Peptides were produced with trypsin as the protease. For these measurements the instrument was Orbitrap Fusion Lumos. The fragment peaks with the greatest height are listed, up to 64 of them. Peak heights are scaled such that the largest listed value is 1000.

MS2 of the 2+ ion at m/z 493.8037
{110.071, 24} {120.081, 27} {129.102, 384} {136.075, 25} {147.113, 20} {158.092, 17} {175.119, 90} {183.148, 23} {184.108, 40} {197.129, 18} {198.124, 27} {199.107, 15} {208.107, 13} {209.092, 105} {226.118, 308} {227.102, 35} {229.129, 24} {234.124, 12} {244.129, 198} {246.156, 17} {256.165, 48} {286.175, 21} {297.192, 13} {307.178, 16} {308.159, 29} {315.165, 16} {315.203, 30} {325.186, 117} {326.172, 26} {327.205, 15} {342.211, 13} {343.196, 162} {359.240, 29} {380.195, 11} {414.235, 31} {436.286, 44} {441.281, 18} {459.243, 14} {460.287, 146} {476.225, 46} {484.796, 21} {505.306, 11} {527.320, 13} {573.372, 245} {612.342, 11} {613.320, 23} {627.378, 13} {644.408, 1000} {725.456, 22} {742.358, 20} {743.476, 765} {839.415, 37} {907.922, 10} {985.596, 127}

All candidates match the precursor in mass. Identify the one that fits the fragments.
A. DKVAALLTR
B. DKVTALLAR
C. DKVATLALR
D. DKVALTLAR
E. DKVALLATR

D

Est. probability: 0.99
Interpreted peaks: y1-NH3 at 158.092 | y1 at 175.119 | b4-NH3^2 at 199.107 | b2-H2O at 226.118 | b2-NH3 at 227.102 | y2-NH3 at 229.129 | b2 at 244.129 | y2 at 246.156 | internal-ALT at 286.175 | a3 at 315.203 | b3-H2O at 325.186 | b3-NH3 at 326.172 | y3-NH3 at 342.211 | b3 at 343.196 | y3 at 359.240 | b4 at 414.235 | y8^2 at 436.286 | y4 at 460.287 | precursor-H2O^2 at 484.796 | b5 at 527.320 | y5 at 573.372 | y6-NH3 at 627.378 | y6 at 644.408 | y7 at 743.476